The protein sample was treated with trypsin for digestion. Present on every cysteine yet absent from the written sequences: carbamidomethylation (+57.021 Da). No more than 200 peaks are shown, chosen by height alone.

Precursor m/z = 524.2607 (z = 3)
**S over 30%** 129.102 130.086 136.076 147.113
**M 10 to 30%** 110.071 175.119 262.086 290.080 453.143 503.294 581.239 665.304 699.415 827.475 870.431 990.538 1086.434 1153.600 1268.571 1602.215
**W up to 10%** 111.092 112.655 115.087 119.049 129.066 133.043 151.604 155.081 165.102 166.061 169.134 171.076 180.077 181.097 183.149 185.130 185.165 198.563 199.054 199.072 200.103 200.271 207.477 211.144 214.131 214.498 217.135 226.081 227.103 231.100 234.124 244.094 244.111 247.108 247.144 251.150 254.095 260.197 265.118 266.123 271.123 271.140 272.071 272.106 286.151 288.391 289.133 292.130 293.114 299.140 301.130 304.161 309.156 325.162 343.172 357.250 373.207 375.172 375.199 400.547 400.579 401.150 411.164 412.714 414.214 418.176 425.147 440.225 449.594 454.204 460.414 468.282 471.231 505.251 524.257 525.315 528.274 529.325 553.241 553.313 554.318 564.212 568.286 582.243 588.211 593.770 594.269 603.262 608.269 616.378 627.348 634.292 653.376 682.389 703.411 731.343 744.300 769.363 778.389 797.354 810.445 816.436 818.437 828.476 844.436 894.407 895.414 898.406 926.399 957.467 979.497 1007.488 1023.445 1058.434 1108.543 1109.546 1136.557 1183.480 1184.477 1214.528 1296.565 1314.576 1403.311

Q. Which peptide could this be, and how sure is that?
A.
* KCEYYQGREPIK | 99%

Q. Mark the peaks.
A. 147.11 y1, 260.20 y2, 357.25 y3, 699.42 y6, 827.48 y7, 990.54 y8, 1153.60 y9, 289.13 b2, 418.18 b3, 581.24 b4, 744.30 b5, 1214.53 b9, 129.10 y1-H2O, 130.09 y1-NH3, 468.28 y4-H2O, 682.39 y6-NH3, 810.45 y7-NH3, 271.12 b2-H2O, 272.11 b2-NH3, 401.15 b3-NH3, 564.21 b4-NH3, 553.24 a4, 325.16 GRE-H2O internal, 343.17 GRE internal, 440.23 GREP internal, 453.14 CEY internal, 471.23 QGRE internal, 505.25 YQGR internal, 133.04 C(cam) immonium, 136.08 Y immonium, 582.24 b4 M+1, 828.48 y7 M+1

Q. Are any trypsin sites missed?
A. Uncut after K1 and R8; total 2.